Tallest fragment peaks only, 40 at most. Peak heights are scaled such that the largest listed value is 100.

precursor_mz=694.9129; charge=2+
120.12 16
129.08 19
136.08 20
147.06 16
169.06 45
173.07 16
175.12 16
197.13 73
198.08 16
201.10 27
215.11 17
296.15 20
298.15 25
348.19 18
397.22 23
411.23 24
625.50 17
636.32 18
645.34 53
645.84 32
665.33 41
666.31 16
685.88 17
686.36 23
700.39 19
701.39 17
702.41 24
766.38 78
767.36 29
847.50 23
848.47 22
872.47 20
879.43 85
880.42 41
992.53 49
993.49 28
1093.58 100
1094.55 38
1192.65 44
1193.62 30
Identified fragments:
mz,ion
147.06,y1 +K
348.19,y4 +GSG
665.33,y7 +GFL
766.38,y8 +T
879.43,y9 +L
992.53,y10 +I
1093.58,y11 +T
1192.65,y12 +V
645.34,y13(2+) +P
197.13,b2 +VP
296.15,b3 +V
397.22,b4 +T
129.08,y1-18
636.32,y13-18(2+)
169.06,a2
685.88,precursor-18(2+)
120.12,immonium F
666.31,y7 13C
767.36,y8 13C
880.42,y9 13C
993.49,y10 13C
1094.55,y11 13C
1193.62,y12 13C
Proposed peptide: VPVTILTGFLGSGK (95%)
Elemental formula: C65H109N15O18
Share of listed intensity explained: 71%
Precursor neutral mass: 1387.811 Da
Residues whose order the peaks leave open: G8-L10, G11-G13

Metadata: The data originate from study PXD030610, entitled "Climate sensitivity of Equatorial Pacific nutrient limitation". The sample: organism: marine plankton community; material: filtered near-surface seawater particles. Protein digestion was performed with trypsin. The mass spectrometer was Orbitrap Fusion. Expect fragment mass errors of up to 0.5 m/z.